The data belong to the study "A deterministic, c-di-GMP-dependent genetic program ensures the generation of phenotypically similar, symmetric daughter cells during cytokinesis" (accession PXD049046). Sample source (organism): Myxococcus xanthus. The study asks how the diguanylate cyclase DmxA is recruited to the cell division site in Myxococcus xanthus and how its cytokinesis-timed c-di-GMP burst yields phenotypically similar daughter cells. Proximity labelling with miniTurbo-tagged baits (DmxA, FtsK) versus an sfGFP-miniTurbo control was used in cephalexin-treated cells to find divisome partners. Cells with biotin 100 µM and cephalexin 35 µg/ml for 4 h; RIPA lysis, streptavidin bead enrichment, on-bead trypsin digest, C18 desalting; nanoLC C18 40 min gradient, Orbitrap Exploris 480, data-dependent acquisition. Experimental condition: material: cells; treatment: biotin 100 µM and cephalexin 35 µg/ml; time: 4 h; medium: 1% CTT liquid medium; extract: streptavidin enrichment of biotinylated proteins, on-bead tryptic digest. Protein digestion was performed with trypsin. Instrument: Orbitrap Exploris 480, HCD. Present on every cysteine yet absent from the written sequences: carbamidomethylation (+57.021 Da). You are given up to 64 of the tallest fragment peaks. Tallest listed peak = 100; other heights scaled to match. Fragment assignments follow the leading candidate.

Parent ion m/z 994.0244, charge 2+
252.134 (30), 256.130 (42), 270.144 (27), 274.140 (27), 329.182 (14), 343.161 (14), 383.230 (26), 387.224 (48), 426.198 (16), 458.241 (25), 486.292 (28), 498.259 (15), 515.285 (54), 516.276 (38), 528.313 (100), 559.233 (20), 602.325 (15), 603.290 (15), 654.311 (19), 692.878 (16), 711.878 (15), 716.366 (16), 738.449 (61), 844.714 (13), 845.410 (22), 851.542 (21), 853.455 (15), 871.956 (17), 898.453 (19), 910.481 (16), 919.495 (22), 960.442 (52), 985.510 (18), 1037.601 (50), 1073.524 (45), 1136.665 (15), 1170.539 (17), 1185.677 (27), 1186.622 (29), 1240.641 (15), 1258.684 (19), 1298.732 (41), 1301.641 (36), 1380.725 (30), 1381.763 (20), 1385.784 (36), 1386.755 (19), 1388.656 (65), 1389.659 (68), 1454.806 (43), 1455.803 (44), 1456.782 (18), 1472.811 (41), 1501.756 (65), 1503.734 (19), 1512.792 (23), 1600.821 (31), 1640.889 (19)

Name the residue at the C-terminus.
Arginine, R.

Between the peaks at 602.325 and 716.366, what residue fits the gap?
The gap comes to 114.041. The residue that fits is asparagine (N), residue mass 114.043.

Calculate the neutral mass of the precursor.
1986.034 Da, found by subtracting 1.00728 from the m/z and multiplying the difference by 2.

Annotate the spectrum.
602.325 = y5, 716.366 = y6, 845.410 = y7, 960.442 = y8, 1073.524 = y9, 1186.622 = y10, 1301.641 = y11, 1388.656 = y12, 1501.756 = y13, 1600.821 = y14, 274.140 = b3, 387.224 = b4, 486.292 = b5, 256.130 = b3-H2O, 985.510 = prec-NH3²⁺, 1389.659 = y12 13C

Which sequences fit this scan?
SSVIVLSDLLDENQDALR, 99%
Probably co-isolated: GGTLFMDEVGELPLPVQGK (2+, m/z 994.01): 329.182 = b4, 528.313 = y5, 738.449 = y7, 851.542 = y8, 1037.601 = y10, 1136.665 = y11